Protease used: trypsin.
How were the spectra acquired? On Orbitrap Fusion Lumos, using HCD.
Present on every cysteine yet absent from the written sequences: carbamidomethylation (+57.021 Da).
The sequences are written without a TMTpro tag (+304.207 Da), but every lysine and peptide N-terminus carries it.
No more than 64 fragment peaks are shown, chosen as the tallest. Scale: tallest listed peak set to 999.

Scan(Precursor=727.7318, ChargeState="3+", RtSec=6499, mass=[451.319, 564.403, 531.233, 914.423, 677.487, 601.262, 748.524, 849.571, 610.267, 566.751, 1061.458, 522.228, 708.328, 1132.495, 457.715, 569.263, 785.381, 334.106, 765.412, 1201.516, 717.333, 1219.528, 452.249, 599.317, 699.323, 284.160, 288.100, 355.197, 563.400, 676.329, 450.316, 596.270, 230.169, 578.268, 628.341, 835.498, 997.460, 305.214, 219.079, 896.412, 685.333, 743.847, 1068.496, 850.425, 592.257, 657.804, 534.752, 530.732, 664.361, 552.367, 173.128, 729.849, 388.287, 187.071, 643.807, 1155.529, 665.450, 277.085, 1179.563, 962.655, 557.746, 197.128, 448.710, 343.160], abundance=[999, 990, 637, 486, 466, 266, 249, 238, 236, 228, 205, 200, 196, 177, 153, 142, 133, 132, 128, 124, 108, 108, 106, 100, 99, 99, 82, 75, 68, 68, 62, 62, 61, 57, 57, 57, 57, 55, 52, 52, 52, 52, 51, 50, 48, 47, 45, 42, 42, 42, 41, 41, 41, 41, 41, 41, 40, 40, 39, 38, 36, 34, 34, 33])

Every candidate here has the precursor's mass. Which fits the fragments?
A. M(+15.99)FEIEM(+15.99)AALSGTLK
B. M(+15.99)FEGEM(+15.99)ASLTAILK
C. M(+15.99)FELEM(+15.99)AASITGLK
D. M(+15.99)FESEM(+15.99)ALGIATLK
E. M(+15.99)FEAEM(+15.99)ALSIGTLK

Answer: B, M(+15.99)FEGEM(+15.99)ASLTAILK. b and y ions with a match: 5 for A, 13 for B, 4 for C, 6 for D and 5 for E.

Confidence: near certain, 99%
Interpreted peaks:
y1 451.319
y2 564.403
b5 914.423
y3 677.487
y4 748.524
y5 849.571
b6 1061.458
b7 1132.495
b4 785.381
int(GEM(+15.99)) 334.106
b8-18 1201.516
b8 1219.528
b1 452.249
b2 599.317
b6-64 997.460
intact tag 305.214
int(M(+15.99)A) 219.079
b5-18 896.412
b7-64 1068.496
b5-64 850.425
b3-64 664.361
int(EG) 187.071
b8-64 1155.529
int(EM(+15.99)) 277.085
y6 962.655